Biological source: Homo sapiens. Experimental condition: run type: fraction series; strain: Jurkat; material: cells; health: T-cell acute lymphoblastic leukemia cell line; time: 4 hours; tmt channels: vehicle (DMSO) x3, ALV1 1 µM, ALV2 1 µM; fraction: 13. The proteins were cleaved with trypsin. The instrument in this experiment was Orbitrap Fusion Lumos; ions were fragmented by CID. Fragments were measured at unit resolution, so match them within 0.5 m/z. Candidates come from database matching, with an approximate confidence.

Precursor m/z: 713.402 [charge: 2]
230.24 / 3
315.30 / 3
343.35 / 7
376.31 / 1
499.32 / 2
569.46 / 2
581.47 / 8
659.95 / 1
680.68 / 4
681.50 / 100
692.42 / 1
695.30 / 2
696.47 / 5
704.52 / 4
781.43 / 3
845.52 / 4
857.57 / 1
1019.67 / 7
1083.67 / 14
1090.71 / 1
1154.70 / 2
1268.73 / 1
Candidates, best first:
1. [TMT6plex]-LPEM[Oxidation]EPLVPR [90%]
Chemical formula: C61[13C]4H109N14[15N]O18S | Share of listed intensity explained: 26% | Protein: Pericentriolar material 1 protein (PCM1, Q15154) | Taxon: Homo sapiens | Precursor neutral mass: 1424.789 Da
Peaks accounted for: y5 (581.47), y7 +M[Oxidation]E (857.57), y9 +PE (1083.67), b1 +[TMT6plex]-L (343.35), b3 +PE (569.46), b5 +M[Oxidation]E (845.52), b8 +PLV (1154.70), y6-H2O (692.42), a1 (315.30), precursor-H2O^2 (704.52)